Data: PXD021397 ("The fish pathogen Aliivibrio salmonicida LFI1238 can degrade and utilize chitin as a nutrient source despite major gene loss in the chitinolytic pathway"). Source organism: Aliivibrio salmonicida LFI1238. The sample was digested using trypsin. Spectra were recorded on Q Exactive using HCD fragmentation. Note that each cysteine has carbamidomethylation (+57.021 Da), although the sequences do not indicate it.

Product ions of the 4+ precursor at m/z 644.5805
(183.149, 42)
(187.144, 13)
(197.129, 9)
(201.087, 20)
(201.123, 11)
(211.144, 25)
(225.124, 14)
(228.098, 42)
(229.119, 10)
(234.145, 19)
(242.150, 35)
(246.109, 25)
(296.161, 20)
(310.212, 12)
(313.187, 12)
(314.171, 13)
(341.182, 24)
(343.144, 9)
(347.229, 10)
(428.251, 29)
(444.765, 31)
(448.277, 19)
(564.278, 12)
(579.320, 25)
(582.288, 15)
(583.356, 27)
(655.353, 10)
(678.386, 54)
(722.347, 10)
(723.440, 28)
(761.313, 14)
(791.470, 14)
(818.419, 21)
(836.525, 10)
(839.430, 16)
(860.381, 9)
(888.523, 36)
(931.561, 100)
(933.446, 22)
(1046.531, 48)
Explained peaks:
mz,ion
234.145,y2
347.229,y3
448.277,y4
579.320,y5
678.386,y6
791.470,y7
888.523,y8
444.765,y8^2
201.087,b2
314.171,b3
296.161,b3-H2O
582.288,b6-H2O
310.212,internal PIV
Likeliest peptide: EALANTVVDMKDGDVEPIVMTLSK [good]
Modifications: none; Chemical formula: C110H187N27O39S2; Intensity explained: 32%; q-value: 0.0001; Residues whose order the peaks leave open: E1-A2, A4-E16, S23-K24